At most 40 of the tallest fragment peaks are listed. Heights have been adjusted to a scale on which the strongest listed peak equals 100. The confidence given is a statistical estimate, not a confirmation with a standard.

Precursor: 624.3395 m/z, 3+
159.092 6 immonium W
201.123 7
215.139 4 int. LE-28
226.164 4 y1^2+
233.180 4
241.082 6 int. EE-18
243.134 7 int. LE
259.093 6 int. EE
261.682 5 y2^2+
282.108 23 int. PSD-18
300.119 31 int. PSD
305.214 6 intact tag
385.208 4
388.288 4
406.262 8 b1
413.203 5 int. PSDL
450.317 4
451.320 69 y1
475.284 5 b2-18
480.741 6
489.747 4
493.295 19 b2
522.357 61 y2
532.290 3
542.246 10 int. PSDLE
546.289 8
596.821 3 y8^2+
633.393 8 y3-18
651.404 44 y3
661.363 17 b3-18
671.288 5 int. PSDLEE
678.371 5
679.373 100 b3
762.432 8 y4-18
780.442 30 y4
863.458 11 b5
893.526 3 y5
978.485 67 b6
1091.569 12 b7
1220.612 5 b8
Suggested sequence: (+304.21)-TSWPSDLEEAK(+304.21)
Confidence in the match: almost certain
Modifications: a TMTpro tag on the N-terminus and a TMTpro tag on K11
Theoretical neutral mass: 1869.9969 Da
Mass error: -0.1 ppm
Matched intensity: 93%
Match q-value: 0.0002
Organism: Mus musculus
Neutral mass: 1869.997 Da

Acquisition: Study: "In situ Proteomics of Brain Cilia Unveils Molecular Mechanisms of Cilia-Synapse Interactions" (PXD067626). This sample is of Mus musculus origin. Experimental condition: extract: streptavidin-enriched biotinylated proteins; fraction: fraction 5. Peptides were generated by digestion with trypsin. Note that fragmentation was by HCD.